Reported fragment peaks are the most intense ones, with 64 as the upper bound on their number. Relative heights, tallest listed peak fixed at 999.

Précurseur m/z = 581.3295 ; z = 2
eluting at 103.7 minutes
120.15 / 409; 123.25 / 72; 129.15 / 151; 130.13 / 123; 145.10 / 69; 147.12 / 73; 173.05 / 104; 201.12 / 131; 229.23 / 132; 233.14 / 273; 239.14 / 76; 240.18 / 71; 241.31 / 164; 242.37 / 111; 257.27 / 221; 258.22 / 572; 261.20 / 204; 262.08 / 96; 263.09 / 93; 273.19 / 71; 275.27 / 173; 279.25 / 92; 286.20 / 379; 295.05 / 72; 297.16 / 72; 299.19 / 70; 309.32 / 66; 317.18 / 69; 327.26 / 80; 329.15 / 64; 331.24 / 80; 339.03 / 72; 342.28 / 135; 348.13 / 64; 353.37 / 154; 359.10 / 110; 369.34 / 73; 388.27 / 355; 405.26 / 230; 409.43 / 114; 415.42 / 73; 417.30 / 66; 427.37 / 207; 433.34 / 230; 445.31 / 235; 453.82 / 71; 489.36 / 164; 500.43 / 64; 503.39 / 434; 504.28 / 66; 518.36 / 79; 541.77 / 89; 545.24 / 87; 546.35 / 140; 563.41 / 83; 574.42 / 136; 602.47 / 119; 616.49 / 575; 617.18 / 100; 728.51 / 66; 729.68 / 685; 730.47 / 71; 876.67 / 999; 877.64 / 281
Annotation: {"F immonium": 120.15, "a2": 145.10, "y1": 147.12, "b2": 173.05, "y2-H2O": 257.27, "a3": 258.22, "y2": 275.27, "b3": 286.20, "y3": 388.27, "a4": 405.26, "b4-H2O": 415.42, "b4": 433.34, "y4": 503.39, "y4 isotope": 504.28, "a5": 518.36, "b5": 546.35, "y5": 616.49, "y6": 729.68, "y7": 876.67, "y7 isotope": 877.64}
Call: N(deam)GIFIIDLQK
Reliability: confident
Mods: deamidation on N1; Chemical formula: C54H88N12O16; Calculated mass: 1160.6441 Da; Mass error: +0.3 ppm; Neutral mass: 1160.644 Da; Residues the ladder does not order: N1-G2

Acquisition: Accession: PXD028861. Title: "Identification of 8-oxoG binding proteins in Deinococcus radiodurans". The biological material was derived from Deinococcus radiodurans R1 = ATCC 13939 = DSM 20539. Conditions of this sample: strain: R1 (ATCC 13939); material: whole-cell lysate; genotype: wild type; treatment: 8-oxoG-modified RNA bait; medium: TGY; time: harvested at OD600 0.8; extract: RNA affinity pull-down eluate. The digestion used trypsin. Fragmentation was done with HCD. Fragments were measured at unit resolution, so match them within 0.5 m/z.